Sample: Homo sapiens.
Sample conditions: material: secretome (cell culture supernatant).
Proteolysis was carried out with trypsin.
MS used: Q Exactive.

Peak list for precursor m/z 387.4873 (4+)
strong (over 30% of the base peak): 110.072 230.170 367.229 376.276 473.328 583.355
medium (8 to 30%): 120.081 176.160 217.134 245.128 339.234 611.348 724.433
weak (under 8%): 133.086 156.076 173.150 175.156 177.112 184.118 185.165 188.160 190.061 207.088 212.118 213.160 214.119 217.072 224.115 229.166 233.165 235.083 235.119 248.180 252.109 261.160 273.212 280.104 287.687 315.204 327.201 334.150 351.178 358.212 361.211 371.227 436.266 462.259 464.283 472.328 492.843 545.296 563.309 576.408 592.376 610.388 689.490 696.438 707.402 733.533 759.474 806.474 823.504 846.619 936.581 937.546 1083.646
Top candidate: [TMT6plex]-HPFIVNHPK[TMT6plex]
How sure: firm
Modifications: a TMT 6/10/11-plex tag on the N-terminus and a TMT 6/10/11-plex tag on K9
Calculated monoisotopic mass: 1545.9186 Da
Bonds covered: 8 of 8
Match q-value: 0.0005
Protein's organism: Homo sapiens
Residues the ladder does not order: none
Annotation: Imm-H = 110.072; y2+ = 473.328; intact tag = 230.170; b1+ = 367.229; y1+ = 376.276; a3+ = 583.355; internal PF-CO = 217.134; a1+ = 339.234; b4+ = 724.433; internal PF = 245.128; b3+ = 611.348; Imm-F = 120.081; internal FI-CO = 233.165; a4+ = 696.438; y3+ = 610.388; internal NH = 252.109; b5+ = 823.504; b1++ = 184.118; internal IV-CO = 185.165; internal NH-CO = 224.115; internal FI = 261.160; internal PFI = 358.212; internal VNH = 351.178; y5-NH3+ = 806.474; y4-NH3+ = 707.402; internal IV = 213.160; b2+ = 464.283; y3-H2O+ = 592.376; internal VN = 214.119; y6+ = 936.581; internal HP = 235.119; internal IVN = 327.201; y7+ = 1083.646; b6+ = 937.546